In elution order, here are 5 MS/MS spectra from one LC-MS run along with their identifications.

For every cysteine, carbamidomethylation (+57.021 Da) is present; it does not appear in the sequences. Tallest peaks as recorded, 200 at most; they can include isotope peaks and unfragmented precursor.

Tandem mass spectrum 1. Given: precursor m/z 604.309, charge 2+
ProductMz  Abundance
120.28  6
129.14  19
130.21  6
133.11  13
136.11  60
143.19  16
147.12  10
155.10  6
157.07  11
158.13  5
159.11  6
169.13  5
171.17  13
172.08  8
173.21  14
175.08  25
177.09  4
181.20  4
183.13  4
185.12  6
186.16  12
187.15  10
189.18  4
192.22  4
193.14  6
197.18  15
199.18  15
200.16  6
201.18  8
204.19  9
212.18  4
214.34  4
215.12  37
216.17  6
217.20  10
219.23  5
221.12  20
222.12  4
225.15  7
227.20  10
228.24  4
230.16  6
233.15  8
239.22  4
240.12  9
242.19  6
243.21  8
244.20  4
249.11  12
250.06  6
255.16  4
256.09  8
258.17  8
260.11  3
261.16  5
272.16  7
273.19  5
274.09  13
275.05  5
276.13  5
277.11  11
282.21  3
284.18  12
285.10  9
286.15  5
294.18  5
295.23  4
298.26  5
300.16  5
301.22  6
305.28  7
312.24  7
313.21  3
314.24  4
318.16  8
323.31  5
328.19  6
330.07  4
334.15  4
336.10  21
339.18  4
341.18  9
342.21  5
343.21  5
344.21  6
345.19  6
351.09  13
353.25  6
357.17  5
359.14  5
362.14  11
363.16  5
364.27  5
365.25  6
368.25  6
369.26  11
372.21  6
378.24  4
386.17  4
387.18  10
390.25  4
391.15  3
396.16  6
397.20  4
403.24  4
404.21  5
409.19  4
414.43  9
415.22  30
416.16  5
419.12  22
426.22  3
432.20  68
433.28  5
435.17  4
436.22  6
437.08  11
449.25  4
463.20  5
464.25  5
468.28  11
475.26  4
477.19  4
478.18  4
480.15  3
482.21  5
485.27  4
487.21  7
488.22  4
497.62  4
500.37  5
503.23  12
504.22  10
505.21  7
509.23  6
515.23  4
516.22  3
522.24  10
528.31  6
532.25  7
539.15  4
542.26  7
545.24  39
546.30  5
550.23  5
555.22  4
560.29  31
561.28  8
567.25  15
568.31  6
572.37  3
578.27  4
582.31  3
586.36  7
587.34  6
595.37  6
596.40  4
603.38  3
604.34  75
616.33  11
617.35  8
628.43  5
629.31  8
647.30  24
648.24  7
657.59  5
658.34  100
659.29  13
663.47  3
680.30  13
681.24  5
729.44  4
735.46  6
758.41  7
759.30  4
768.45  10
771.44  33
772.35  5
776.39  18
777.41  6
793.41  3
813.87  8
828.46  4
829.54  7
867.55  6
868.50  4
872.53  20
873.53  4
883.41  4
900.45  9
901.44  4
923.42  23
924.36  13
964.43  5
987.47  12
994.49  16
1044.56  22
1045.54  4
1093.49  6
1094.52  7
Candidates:
* YGDTIIIPCR (near certain)
Formula: C53H86N14O16S
Fragment assignments: 175.08 y1, 432.20 y3, 545.24 y4, 658.34 y5, 771.44 y6, 872.53 y7, 987.47 y8, 1044.56 y9, 221.12 b2, 336.10 b3, 437.08 b4, 550.23 b5, 776.39 b7, 157.07 y1-H2O, 419.12 b4-H2O, 532.25 b5-H2O, 758.41 b7-H2O, 409.19 a4, 318.16 y2-NH3 or b3-H2O, 433.28 y3 13C, 546.30 y4 13C, 659.29 y5 13C, 759.30 b7-H2O 13C, 772.35 y6 13C, 777.41 b7 13C, 1045.54 y9 13C

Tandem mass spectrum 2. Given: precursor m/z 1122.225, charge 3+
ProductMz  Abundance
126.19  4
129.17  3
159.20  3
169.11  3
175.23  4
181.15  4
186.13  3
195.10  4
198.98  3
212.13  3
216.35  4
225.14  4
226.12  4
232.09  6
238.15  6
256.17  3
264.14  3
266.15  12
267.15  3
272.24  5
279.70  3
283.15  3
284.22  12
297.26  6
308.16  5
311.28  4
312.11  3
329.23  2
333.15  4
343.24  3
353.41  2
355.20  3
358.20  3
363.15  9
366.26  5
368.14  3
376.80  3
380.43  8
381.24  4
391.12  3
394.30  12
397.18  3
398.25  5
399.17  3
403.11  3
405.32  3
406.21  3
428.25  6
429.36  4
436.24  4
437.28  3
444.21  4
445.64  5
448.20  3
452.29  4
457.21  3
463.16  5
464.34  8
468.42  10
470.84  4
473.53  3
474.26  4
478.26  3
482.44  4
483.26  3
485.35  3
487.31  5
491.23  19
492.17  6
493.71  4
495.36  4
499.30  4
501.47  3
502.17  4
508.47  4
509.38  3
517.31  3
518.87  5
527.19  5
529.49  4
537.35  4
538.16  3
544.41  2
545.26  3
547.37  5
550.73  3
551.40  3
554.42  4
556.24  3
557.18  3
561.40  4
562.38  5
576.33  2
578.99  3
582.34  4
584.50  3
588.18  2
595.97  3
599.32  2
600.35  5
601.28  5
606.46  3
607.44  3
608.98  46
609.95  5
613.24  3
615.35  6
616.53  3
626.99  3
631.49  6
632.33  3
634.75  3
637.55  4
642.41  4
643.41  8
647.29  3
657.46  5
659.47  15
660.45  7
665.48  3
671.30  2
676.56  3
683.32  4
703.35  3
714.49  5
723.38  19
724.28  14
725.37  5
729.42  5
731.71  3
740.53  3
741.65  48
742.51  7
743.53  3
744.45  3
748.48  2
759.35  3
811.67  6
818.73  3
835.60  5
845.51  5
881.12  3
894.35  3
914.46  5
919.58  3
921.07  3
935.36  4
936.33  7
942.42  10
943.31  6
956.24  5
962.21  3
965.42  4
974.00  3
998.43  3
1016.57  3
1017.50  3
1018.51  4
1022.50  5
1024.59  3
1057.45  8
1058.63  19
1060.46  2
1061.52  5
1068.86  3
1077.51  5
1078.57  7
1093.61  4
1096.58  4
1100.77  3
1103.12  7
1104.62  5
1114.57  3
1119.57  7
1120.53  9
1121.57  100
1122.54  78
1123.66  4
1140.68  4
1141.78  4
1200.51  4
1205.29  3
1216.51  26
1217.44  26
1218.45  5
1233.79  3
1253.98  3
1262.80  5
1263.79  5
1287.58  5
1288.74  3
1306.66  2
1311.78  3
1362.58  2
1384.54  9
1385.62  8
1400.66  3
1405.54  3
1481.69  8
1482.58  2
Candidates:
* SKEAAVGVPPPAQPAPGEPTPPAPPSPDWTSSSR with an M+2 precursor (very likely)
Formula: C149H228N40O49
Fragment assignments: 436.24 y4, 537.35 y5, 723.38 y6, 935.36 y8, 1022.50 y9, 1119.57 y10, 1216.51 y11, 608.98 y11 2+, 1287.58 y12, 1384.54 y13, 1481.69 y14, 741.65 y14 2+, 1017.50 y20 2+, 1262.80 y25 2+, 487.31 b5, 643.41 b7, 1104.62 b12, 1400.66 b15, 1016.57 b11-NH3, 615.35 a7, 1288.74 y12 13C, 1385.62 y13 13C, 1482.58 y14 13C

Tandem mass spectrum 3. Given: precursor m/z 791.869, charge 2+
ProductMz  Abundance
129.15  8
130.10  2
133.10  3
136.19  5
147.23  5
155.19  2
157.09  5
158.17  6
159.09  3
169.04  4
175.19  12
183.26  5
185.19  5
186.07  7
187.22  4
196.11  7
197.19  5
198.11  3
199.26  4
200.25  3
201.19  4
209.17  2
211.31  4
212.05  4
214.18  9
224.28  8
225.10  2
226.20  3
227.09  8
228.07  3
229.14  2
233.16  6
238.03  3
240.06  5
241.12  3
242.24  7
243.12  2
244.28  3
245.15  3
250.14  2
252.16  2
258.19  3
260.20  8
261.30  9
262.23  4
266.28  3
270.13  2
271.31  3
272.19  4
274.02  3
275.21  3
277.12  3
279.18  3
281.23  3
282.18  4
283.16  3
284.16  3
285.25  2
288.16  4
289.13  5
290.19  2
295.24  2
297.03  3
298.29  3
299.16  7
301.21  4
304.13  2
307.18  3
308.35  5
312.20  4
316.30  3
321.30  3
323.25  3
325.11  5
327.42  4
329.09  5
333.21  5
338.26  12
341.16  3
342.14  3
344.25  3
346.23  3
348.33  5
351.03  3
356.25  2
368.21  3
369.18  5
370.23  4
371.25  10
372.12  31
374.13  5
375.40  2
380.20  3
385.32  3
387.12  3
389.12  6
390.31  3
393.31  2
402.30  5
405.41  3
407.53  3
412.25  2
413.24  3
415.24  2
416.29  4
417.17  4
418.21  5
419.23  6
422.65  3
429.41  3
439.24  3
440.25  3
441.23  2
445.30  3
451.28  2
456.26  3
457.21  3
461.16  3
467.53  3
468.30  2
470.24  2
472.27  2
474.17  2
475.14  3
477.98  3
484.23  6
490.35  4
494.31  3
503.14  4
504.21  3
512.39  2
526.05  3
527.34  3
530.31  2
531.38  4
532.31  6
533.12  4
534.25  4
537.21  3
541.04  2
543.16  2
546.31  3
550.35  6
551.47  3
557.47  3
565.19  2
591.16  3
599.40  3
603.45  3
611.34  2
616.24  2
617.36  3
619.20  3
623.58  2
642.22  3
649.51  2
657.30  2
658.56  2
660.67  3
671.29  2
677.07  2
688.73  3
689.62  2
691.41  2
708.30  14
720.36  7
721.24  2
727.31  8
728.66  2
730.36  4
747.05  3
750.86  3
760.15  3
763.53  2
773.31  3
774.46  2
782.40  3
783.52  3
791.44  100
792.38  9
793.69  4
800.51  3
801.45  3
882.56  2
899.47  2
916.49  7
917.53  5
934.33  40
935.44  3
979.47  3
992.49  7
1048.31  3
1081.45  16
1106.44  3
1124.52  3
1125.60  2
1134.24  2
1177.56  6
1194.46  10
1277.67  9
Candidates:
* QIM[+15.9949]IFPEGTCTNR (near certain)
Formula: C66H107N19O22S2
Fragment assignments: 175.19 y1, 289.13 y2, 550.35 y4, 708.30 y6, 419.23 y7 2+, 934.33 y8, 1081.45 y9, 1194.46 y10, 242.24 b2, 389.12 b3, 157.09 y1-H2O, 371.25 b3-H2O, 372.12 b3-NH3, 484.23 b4-H2O, 214.18 a2, 551.47 y4 13C, 935.44 y8 13C

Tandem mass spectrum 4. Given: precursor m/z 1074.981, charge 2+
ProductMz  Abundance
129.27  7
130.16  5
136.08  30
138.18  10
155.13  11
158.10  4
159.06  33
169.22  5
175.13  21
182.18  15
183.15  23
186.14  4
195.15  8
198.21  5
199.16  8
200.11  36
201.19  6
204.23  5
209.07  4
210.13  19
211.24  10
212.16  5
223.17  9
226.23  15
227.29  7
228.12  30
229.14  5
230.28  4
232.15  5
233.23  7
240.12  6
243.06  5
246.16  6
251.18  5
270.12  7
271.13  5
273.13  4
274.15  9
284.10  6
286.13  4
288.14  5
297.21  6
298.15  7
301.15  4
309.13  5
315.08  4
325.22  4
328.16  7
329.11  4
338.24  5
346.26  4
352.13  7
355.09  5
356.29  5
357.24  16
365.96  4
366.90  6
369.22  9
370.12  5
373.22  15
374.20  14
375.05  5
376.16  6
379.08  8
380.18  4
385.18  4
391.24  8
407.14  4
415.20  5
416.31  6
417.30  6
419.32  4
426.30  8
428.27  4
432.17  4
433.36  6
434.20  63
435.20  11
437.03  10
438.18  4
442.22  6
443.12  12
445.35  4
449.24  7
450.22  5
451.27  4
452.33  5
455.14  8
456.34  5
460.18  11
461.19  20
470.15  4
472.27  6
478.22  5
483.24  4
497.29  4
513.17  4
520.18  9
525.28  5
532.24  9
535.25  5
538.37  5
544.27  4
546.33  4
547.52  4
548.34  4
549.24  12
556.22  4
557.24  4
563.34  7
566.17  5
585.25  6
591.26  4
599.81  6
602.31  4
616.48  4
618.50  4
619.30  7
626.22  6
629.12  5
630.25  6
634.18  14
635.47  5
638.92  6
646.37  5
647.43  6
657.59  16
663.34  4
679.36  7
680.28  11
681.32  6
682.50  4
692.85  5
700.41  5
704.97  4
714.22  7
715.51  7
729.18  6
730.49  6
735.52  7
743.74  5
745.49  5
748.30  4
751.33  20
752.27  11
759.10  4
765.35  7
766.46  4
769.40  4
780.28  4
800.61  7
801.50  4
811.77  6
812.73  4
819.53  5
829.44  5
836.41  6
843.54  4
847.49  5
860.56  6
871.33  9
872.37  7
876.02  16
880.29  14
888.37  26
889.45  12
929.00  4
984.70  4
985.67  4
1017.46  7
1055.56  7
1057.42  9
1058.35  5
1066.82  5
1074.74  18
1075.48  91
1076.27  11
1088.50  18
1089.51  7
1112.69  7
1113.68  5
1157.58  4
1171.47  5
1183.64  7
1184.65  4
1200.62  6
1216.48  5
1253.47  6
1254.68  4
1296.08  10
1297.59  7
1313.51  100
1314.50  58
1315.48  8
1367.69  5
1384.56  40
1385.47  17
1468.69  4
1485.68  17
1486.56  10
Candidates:
* QVYSWTAPQAEHAMDCVR (near certain)
Formula: C92H137N27O29S2
Fragment assignments: 175.13 y1, 274.15 y2, 434.20 y3, 549.24 y4, 680.28 y5, 751.33 y6, 888.37 y7, 1017.46 y8, 1088.50 y9, 1216.48 y10, 1313.51 y11, 1384.56 y12, 1485.68 y13, 228.12 b2, 391.24 b3, 478.22 b4, 765.35 b6, 836.41 b7, 158.10 y1-NH3, 532.24 y4-NH3, 871.33 y7-NH3, 210.13 b2-H2O, 373.22 b3-H2O, 460.18 b4-H2O, 461.19 b4-NH3, 646.37 b5-H2O, 748.30 b6-NH3, 200.11 a2, 136.08 Y immonium, 159.06 W immonium, 435.20 y3 13C, 681.32 y5 13C, 752.27 y6 13C, 766.46 b6 13C, 889.45 y7 13C, 1089.51 y9 13C, 1314.50 y11 13C, 1385.47 y12 13C, 1486.56 y13 13C

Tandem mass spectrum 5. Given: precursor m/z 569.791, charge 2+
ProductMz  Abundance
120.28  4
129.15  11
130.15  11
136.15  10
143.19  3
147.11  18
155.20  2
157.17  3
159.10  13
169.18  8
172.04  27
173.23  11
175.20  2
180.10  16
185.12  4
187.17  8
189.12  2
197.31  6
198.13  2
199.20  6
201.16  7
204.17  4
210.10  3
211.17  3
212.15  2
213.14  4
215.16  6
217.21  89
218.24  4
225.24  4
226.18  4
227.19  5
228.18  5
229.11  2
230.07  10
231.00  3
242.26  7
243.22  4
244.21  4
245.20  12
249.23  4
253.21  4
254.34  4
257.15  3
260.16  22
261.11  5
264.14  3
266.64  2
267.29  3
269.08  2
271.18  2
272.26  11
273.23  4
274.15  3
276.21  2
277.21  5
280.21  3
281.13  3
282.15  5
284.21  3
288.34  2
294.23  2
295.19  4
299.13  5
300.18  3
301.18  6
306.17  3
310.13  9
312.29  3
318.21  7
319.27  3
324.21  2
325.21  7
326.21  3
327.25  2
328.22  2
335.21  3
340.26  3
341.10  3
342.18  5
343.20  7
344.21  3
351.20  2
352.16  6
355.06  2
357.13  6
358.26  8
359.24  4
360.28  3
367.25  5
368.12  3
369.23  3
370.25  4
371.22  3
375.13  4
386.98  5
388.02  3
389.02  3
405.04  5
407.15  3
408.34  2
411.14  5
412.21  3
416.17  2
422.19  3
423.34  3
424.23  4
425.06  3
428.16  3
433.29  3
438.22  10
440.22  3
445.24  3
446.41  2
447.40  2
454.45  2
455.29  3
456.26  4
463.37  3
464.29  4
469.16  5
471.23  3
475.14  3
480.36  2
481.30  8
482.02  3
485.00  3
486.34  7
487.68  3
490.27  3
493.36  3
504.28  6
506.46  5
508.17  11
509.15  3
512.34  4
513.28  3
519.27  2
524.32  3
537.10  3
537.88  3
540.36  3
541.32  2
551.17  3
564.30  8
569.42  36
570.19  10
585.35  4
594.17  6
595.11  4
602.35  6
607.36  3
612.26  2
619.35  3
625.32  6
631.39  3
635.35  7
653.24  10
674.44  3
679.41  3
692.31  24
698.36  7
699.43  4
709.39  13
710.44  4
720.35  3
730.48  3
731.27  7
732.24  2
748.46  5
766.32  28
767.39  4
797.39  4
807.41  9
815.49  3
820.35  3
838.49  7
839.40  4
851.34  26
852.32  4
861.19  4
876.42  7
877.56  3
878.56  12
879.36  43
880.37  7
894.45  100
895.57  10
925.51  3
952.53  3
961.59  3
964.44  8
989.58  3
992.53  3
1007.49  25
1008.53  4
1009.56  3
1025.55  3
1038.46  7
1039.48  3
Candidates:
* MISDAIPELK plus a sodium ion in place of a proton (+21.982 Da), site not determined (very likely)
Fragment assignments: 147.11 y1, 260.16 y2, 508.17 y4, 692.31 y6, 807.41 y7, 894.45 y8, 1007.49 y9, 245.20 b2, 879.36 b8, 992.53 b9, 129.15 y1-H2O, 130.15 y1-NH3, 217.21 a2, 851.34 a8, 509.15 y4 13C, 880.37 b8 13C, 895.57 y8 13C, 1008.53 y9 13C

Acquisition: Species sampled: Homo sapiens. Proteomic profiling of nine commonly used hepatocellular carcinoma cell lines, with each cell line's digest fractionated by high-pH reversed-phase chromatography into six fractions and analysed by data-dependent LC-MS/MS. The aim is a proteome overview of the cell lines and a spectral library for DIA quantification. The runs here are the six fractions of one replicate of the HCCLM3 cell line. Recorded for this sample: run type: fraction series; strain: HCCLM3; material: cultured cells; health: hepatocellular carcinoma; medium: DMEM with 10% fetal bovine serum; extract: whole-cell lysate tryptic peptides, high-pH reversed-phase fractionated; fraction: 4. Enzyme: trypsin. The fragmentation method was HCD, and the measurements were made on Q Exactive HF. Expect fragment mass errors of up to 0.5 m/z.